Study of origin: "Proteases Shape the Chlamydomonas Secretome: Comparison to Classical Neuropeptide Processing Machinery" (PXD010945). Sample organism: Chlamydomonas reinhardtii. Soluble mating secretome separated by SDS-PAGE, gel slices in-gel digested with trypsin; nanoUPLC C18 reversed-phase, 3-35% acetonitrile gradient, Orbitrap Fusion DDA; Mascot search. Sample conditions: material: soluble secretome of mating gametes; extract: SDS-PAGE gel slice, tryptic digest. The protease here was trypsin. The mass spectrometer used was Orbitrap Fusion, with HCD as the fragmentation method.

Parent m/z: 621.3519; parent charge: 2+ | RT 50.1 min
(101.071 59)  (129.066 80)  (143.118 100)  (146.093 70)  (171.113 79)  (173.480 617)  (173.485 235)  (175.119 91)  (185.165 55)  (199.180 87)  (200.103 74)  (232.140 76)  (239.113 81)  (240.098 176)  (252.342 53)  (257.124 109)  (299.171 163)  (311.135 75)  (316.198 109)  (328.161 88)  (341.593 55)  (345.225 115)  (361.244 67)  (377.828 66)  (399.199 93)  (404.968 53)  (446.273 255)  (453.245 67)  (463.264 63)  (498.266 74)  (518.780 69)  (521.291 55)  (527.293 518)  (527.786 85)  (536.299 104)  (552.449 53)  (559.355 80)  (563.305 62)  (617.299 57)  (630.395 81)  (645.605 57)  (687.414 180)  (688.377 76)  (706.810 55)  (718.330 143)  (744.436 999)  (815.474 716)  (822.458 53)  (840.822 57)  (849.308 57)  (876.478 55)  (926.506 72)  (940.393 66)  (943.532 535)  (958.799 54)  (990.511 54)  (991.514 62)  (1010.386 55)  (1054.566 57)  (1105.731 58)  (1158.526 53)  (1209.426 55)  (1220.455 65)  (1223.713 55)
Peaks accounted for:
imm(Q) 101.071
int AG 129.066
a2 143.118
b2 171.113
y1 175.119
int AQ 200.103
y2 232.140
int QQ 257.124
b3 299.171
int AQQ 328.161
y3 345.225
int AQQA 399.199
y4 446.273
y10-H2O 2+ 463.264
b5 498.266
y11-H2O 2+ 527.293
y11-NH3 2+ 527.786
y11 2+ 536.299
y5 559.355
y12-NH3 2+ 563.305
y6 630.395
y7 687.414
y8 744.436
y9 815.474
y10-NH3 926.506
y10 943.532
y11-NH3 1054.566
Rank 1: VAQQAGGAITLGR [0.99]
Precursor mass error: +0.4 ppm | Intensity explained: 61% | Backbone bonds with an ion: 11 of 12 | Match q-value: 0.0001 | From protein: ribose-phosphate diphosphokinase (CHLRE_09g394550v5, A0A2K3DD97) | Position in protein: 50-62 | Taxon: Chlamydomonas reinhardtii | Observed mass: 1240.689 Da